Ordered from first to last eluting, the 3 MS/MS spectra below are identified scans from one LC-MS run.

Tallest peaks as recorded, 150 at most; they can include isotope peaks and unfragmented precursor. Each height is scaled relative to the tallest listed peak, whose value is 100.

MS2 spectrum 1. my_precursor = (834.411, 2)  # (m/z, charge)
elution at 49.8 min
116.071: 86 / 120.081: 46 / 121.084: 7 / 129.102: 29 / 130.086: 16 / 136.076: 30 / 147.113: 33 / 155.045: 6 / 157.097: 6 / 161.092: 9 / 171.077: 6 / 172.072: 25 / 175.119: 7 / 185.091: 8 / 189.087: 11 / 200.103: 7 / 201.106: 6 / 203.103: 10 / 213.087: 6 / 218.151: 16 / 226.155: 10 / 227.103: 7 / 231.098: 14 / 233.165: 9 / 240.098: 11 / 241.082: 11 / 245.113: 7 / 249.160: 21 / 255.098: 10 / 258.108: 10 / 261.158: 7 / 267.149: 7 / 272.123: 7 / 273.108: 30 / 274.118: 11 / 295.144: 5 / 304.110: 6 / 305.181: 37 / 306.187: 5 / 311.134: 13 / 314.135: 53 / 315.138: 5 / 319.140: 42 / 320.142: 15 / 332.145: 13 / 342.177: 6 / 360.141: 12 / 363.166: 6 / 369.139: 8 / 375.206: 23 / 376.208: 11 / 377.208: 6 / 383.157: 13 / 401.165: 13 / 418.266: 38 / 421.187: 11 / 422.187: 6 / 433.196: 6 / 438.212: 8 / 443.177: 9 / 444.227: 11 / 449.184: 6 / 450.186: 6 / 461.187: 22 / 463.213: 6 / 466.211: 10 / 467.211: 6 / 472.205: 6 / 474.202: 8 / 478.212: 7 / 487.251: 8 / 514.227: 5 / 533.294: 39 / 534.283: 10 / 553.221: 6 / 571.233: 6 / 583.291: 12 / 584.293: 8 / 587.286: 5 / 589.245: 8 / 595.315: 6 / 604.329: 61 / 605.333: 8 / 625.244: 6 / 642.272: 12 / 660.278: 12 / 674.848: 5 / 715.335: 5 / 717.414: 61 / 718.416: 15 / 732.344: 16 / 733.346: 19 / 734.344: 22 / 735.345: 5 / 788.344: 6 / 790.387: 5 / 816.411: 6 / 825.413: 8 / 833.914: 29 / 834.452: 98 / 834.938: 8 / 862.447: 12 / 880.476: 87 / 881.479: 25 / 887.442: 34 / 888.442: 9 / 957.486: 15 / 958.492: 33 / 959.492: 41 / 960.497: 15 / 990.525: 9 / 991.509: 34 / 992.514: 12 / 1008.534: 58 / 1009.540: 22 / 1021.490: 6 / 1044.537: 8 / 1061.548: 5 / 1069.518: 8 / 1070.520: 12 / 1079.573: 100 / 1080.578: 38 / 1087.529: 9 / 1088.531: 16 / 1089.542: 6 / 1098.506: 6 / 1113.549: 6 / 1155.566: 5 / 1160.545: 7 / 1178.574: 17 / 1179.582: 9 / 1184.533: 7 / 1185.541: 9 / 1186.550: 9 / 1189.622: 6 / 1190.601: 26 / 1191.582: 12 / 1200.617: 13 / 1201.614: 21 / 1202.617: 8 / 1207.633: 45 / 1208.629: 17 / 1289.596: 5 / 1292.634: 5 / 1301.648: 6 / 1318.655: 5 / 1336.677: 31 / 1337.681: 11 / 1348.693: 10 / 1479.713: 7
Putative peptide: TSE(me)EQAQYLADLSAK
Reliability: 85%
Lower-ranked matches: n/a
Chemical formula: C71H114N18O28
Theoretical neutral mass: 1666.8050 Da
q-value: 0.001
Order not shown by the fragments: T1-S2
Assignments: y1-H2O at 129.102 | y1-NH3 at 130.086 | immonium Y at 136.076 | y1 at 147.113 | a2 at 161.092 | b2-H2O at 171.077 | b2 at 189.087 | internal-QA at 200.103 | internal-SE(me)-CO at 203.103 | internal-SE(me)-H2O at 213.087 | y2 at 218.151 | internal-SE(me) at 231.098 | internal-EQ-H2O at 240.098 | internal-E(me)E-CO at 245.113 | internal-E(me)E-H2O at 255.098 | internal-EQ at 258.108 | internal-E(me)E at 273.108 | y3 at 305.181 | y3 isotope at 306.187 | b3-H2O at 314.135 | b3-H2O isotope at 315.138 | b3 at 332.145 | internal-SE(me)E at 360.141 | internal-AQY at 363.166 | internal-E(me)EQ-H2O at 383.157 | internal-E(me)EQ at 401.165 | y4 at 418.266 | a4 at 433.196 | b4-H2O at 443.177 | b4 at 461.187 | internal-E(me)EQA at 472.205 | y5 at 533.294 | b5-H2O at 571.233 | b5 at 589.245 | y11-H2O 2+ at 595.315 | y6 at 604.329 | y6 isotope at 605.333 | b6-H2O at 642.272 | b6 at 660.278 | y7 at 717.414 | y7 isotope at 718.416 | b7 at 788.344 | y8 at 880.476 | y8 isotope at 881.479 | y9-H2O at 990.525 | y9-NH3 at 991.509 | y9-NH3 isotope at 992.514 | y9 at 1008.534 | y9 isotope at 1009.540 | y10 at 1079.573 | y10 isotope at 1080.578 | y11-H2O at 1189.622 | y11-NH3 at 1190.601 | y11 at 1207.633 | y11 isotope at 1208.629 | y12-H2O at 1318.655 | y12 at 1336.677 | y12 isotope at 1337.681

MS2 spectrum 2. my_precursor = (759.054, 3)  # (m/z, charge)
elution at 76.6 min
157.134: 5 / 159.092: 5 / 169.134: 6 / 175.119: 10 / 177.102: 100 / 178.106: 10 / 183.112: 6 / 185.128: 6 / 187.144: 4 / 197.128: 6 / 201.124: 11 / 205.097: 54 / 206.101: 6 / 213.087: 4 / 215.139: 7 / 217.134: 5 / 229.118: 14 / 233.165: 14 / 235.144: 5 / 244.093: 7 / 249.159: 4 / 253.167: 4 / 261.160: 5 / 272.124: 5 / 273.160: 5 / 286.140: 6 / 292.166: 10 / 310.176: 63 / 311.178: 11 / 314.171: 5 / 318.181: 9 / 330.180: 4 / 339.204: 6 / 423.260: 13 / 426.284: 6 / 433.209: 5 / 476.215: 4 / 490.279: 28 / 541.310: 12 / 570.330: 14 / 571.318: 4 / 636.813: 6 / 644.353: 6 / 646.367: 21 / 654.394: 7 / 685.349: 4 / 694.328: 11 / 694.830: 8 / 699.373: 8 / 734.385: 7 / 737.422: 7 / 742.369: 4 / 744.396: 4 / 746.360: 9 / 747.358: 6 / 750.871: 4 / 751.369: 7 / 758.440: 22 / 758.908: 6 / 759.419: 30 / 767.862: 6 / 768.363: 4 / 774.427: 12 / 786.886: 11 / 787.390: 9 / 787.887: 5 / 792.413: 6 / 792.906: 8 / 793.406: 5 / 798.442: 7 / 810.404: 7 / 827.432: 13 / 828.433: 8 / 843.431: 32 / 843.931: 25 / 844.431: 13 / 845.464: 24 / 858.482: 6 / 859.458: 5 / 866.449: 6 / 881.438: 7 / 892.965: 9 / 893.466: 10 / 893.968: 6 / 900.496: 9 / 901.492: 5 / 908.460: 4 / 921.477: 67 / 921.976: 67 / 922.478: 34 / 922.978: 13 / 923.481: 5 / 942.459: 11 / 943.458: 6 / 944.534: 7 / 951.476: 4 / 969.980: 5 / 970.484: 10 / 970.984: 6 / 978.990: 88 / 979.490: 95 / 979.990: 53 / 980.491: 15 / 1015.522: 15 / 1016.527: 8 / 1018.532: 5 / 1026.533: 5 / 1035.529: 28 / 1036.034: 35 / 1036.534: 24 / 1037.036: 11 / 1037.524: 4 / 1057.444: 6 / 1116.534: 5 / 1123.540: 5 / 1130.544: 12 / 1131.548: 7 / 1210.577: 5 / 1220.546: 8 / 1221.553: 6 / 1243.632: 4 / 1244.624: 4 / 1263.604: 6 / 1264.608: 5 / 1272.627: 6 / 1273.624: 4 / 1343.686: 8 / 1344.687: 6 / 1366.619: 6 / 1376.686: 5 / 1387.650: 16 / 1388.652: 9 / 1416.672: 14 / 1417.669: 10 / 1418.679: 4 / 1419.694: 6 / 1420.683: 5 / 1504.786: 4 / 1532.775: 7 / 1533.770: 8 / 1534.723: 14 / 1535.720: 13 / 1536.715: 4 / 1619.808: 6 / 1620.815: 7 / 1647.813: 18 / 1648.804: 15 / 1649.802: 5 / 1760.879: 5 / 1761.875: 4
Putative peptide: GFIDGVLRPVYDDQEFIYK as its M+1 isotope
Reliability: 99%
Lower-ranked matches: n/a
Chemical formula: C107H156N24O31
Theoretical neutral mass: 2273.1368 Da
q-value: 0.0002
Order not shown by the fragments: G1-F2, P9-V10, Y11-D12, Y18-K19
Assignments: internal-PV-CO at 169.134 | a2 at 177.102 | a2 isotope at 178.106 | internal-PV at 197.128 | internal-ID-CO at 201.124 | b2 at 205.097 | b2 isotope at 206.101 | internal-ID at 229.118 | internal-FI-CO at 233.165 | internal-DQ at 244.093 | internal-FI at 261.160 | internal-DGV at 272.124 | internal-IDG at 286.140 | y2-H2O at 292.166 | y2 at 310.176 | y2 isotope at 311.178 | b3 at 318.181 | y3 at 423.260 | internal-GVLR at 426.284 | b4 at 433.209 | y4 at 570.330 | y5 at 699.373 | y12 2+ at 786.886 | y12 2+ isotope at 787.390 | y12 2+ 2nd isotope at 787.887 | y6-NH3 at 810.404 | y6 at 827.432 | y6 isotope at 828.433 | y13 2+ at 843.431 | y13 2+ isotope at 843.931 | y13 2+ 2nd isotope at 844.431 | b8 at 858.482 | y14 2+ at 892.965 | y14 2+ isotope at 893.466 | y14 2+ 2nd isotope at 893.968 | y15 2+ at 921.477 | y15 2+ isotope at 921.976 | y15 2+ 2nd isotope at 922.478 | y15 2+ 3rd isotope at 922.978 | y7 at 942.459 | y7 isotope at 943.458 | y16-H2O 2+ at 969.980 | y16-NH3 2+ at 970.484 | y16-NH3 2+ isotope at 970.984 | y16 2+ at 978.990 | y16 2+ isotope at 979.490 | y16 2+ 2nd isotope at 979.990 | y16 2+ 3rd isotope at 980.491 | y17-H2O 2+ at 1026.533 | y17 2+ at 1035.529 | y17 2+ isotope at 1036.034 | y17 2+ 2nd isotope at 1036.534 | y17 2+ 3rd isotope at 1037.036 | y9 at 1220.546 | y9 isotope at 1221.553 | y11 at 1416.672 | y11 isotope at 1417.669 | y11 2nd isotope at 1418.679 | y11 3rd isotope at 1419.694

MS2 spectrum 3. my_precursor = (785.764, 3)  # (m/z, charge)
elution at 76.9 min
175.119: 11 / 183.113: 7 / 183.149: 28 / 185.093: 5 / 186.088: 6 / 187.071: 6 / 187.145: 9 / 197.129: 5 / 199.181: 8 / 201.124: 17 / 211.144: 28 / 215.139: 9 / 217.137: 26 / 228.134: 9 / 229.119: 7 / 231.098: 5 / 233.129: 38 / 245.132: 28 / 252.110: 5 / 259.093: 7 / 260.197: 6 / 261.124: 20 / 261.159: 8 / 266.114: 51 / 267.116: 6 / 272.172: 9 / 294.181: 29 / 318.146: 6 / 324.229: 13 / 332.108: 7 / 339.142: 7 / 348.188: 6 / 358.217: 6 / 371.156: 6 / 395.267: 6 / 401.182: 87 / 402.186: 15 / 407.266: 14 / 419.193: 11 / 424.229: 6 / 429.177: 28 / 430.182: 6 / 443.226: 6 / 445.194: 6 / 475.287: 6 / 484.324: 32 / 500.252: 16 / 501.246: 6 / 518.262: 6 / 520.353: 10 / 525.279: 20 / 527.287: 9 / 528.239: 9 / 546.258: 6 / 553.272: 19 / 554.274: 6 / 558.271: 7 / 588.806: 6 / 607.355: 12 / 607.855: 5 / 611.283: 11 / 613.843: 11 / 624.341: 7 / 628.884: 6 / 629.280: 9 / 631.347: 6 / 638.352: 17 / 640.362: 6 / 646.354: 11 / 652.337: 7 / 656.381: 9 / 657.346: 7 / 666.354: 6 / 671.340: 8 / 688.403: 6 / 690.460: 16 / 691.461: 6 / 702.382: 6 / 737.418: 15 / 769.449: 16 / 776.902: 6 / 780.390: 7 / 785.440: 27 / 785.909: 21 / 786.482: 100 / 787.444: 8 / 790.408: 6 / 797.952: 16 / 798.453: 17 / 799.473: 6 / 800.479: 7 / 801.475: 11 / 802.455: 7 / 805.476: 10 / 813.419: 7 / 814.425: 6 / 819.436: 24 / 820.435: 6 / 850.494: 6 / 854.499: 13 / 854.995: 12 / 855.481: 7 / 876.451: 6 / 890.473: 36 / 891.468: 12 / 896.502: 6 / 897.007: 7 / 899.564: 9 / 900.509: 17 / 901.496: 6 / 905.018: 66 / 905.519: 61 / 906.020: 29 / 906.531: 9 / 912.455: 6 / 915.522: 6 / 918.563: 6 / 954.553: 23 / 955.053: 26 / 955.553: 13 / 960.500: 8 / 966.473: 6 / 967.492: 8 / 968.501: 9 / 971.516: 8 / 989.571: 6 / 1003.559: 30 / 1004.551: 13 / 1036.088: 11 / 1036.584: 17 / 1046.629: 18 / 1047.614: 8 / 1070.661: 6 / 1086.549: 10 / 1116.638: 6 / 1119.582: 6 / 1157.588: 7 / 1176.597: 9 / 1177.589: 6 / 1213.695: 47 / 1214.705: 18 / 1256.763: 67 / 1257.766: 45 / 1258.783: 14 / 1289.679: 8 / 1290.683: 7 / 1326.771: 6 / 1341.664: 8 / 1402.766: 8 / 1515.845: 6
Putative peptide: EGPYVTISNHPLGAIDGILLFK as its M+1 isotope
Reliability: 99%
Lower-ranked matches: n/a
Chemical formula: C110H172N26O31
Theoretical neutral mass: 2353.2682 Da
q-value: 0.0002
Order not shown by the fragments: E1-G2, S8-H10, P11-L12, G13-A14, G17-I18, F21-K22
Assignments: b2 at 187.071 | b3-H2O at 266.114 | b3-H2O isotope at 267.116 | y2 at 294.181 | internal-GPY at 318.146 | internal-SNH at 339.142 | y3 at 407.266 | b4-H2O at 429.177 | b4-H2O isotope at 430.182 | a5 at 518.262 | y4 at 520.353 | b5-H2O at 528.239 | b5 at 546.258 | y12 2+ at 628.884 | y13-H2O 2+ at 688.403 | y6 at 690.460 | y6 isotope at 691.461 | y15 2+ at 797.952 | y15 2+ isotope at 798.453 | y7 at 805.476 | y16 2+ at 854.499 | y16 2+ isotope at 854.995 | y17-NH3 2+ at 896.502 | y17-NH3 2+ isotope at 897.007 | y17 2+ at 905.018 | y17 2+ isotope at 905.519 | y17 2+ 2nd isotope at 906.020 | y8 at 918.563 | y18 2+ at 954.553 | y18 2+ isotope at 955.053 | y18 2+ 2nd isotope at 955.553 | y19 2+ at 1036.088 | y19 2+ isotope at 1036.584 | y10 at 1046.629 | y12 at 1256.763 | y12 isotope at 1257.766

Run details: Derived from Maribacter sp. MAR_2009_72. Sample conditions: strain: MAR_2009_72 (DSM 29384); material: cells; medium: HaHa_100V with 0.3 g/L casamino acids; treatment: galactose; dose: 2 g/L; time: harvest at OD600 0.25. The digestion used trypsin. The measurements used Q Exactive HF as the mass spectrometer and HCD for fragmentation.